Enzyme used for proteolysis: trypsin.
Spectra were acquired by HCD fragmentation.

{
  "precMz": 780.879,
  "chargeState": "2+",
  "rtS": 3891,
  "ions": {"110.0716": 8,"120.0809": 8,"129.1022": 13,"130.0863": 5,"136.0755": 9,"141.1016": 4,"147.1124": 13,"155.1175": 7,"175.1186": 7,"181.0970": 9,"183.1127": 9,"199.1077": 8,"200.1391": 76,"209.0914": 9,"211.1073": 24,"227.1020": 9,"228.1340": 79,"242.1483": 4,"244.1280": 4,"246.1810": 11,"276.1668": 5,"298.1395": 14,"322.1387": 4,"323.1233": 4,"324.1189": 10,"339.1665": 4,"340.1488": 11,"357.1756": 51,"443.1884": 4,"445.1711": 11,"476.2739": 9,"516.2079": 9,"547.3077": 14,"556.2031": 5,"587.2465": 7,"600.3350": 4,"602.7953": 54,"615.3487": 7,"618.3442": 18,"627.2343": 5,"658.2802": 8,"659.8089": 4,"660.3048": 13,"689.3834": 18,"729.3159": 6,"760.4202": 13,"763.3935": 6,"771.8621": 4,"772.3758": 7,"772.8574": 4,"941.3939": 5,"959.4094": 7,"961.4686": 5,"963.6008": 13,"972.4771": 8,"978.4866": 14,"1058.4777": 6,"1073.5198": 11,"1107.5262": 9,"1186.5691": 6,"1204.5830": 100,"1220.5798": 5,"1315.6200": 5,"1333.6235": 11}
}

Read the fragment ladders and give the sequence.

Converting the precursor at m/z 780.879 (2+) to neutral mass gives 1559.743 Da.

y ladder, starting at 19.018 for water plus a proton, read from the C-terminus:
y1 147.1124: +128.0946 = K
y2 246.1810: +99.0686 = V
y4 476.2739: +230.0929 = a gap consistent with E + T, or M + V
y5 547.3077: +71.0338 = A
y6 618.3442: +71.0365 = A
y7 689.3834: +71.0392 = A
y8 760.4202: +71.0368 = A
y ion 978.4866: +218.0664 = a gap consistent with A + M(+15.99), or M + S
y ion 1107.5262: +129.0396 = E
y ion 1204.5830: +97.0568 = P
y ion 1333.6235: +129.0405 = E
Last y ion to MH+: 227.13 = a gap consistent with A + R, or L/I + N, or Q + V

b fragments, read from the N-terminus, starting with one proton (1.007):
b2 228.1340: +227.1267 = a gap consistent with A + R, or L/I + N, or Q + V
b3 357.1756: +129.0416 = E

What the steps support is <227.1267>EPE<218.0664>AAAA<230.0929>VK; they leave the rest open.

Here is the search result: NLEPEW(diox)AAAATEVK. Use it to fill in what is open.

Gap 227.1267 -> NL (227.127)
Gap 218.0664 -> W(diox) (218.069)
Gap 230.0929 -> TE (230.090)
The whole peptide comes to 1559.747 Da, against 1559.743 measured.

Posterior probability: 0.90
Explained peaks: 147.1124 is y1; 246.1810 is y2; 476.2739 is y4; 547.3077 is y5; 618.3442 is y6; 689.3834 is y7; 760.4202 is y8; 978.4866 is y9; 1107.5262 is y10; 1204.5830 is y11; 602.7953 is y11^2+; 1333.6235 is y12; 228.1340 is b2; 357.1756 is b3; 129.1022 is y1-H2O; 130.0863 is y1-NH3; 600.3350 is y6-H2O; 961.4686 is y9-NH3; 1186.5691 is y11-H2O; 1315.6200 is y12-H2O; 211.1073 is b2-NH3; 339.1665 is b3-H2O; 340.1488 is b3-NH3; 200.1391 is a2; 199.1077 is internal-EP-CO; 209.0914 is internal-EP-H2O; 227.1020 is internal-EP; 244.1280 is internal-AAT; 445.1711 is internal-PEW(diox); 516.2079 is internal-PEW(diox)A; 587.2465 is internal-PEW(diox)AA; 658.2802 is internal-PEW(diox)AAA